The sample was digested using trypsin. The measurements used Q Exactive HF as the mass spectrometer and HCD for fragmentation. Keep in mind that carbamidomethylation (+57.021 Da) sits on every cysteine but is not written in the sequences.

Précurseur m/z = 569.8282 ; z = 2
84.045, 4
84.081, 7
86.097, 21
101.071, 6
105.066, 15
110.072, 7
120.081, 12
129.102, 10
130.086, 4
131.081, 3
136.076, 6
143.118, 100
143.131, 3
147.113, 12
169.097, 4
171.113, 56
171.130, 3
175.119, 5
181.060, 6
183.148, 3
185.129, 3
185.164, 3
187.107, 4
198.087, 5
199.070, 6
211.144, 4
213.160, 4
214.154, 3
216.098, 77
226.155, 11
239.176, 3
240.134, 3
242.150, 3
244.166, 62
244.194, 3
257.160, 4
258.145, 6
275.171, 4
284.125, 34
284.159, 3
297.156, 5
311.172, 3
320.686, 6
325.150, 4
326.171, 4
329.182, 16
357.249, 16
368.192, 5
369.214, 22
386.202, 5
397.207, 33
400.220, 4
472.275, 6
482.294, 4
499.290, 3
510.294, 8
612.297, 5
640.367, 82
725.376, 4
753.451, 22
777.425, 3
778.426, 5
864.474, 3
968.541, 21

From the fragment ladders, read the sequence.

Precursor: m/z 569.8282; charge: 2+; neutral mass: 1137.642 Da.

y series read C-terminus first; origin at water plus a proton (19.018):
y1 147.113: +128.095 = K
y2 244.166: +97.053 = P
y3 357.249: +113.083 = L/I
y4 472.275: +115.026 = D
y6 640.367: +168.092 = possibly A + P (order not shown)
y7 753.451: +113.084 = L/I
y9 968.541: +215.090 = possibly N + T, or Q + S (order not shown)
MH+ minus the last y ion: 170.11 = possibly A + V, or G + L/I (order not shown)

b ladder from the N-terminus, baseline proton = 1.007:
b2 171.113: +170.106 = possibly A + V, or G + L/I (order not shown)
b3 258.145: +87.032 = S
b4 386.202: +128.057 = Q
b5 499.290: +113.088 = L/I

Result: <170.106>SQL<168.092>DLPK, incomplete where a mass is shown. Each L may be isoleucine.

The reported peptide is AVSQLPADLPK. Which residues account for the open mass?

- AV: calculated 170.106, observed 170.106
- PA: calculated 168.090, observed 168.092
Whole peptide: calculated 1137.639 Da, measured 1137.642.

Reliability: high, 99%
Peak labels:
147.113 → y1
244.166 → y2
357.249 → y3
472.275 → y4
640.367 → y6
320.686 → y6(2+)
753.451 → y7
968.541 → y9
171.113 → b2
258.145 → b3
386.202 → b4
499.290 → b5
129.102 → y1-H2O
130.086 → y1-NH3
226.155 → y2-H2O
240.134 → b3-H2O
368.192 → b4-H2O
143.118 → a2
169.097 → int(PA)
183.148 → int(LP-CO)
187.107 → int(VS)
198.087 → int(SQ-H2O)
211.144 → int(LP)
214.154 → int(QL-CO)
216.098 → int(SQ)
242.150 → int(QL)
284.125 → int(PAD)
311.172 → int(SQL-H2O)
326.171 → int(DLP)
329.182 → int(SQL)
397.207 → int(LPAD)
84.045 → Q-NH3 immonium
84.081 → K-NH3 immonium
86.097 → L/I immonium
101.071 → Q immonium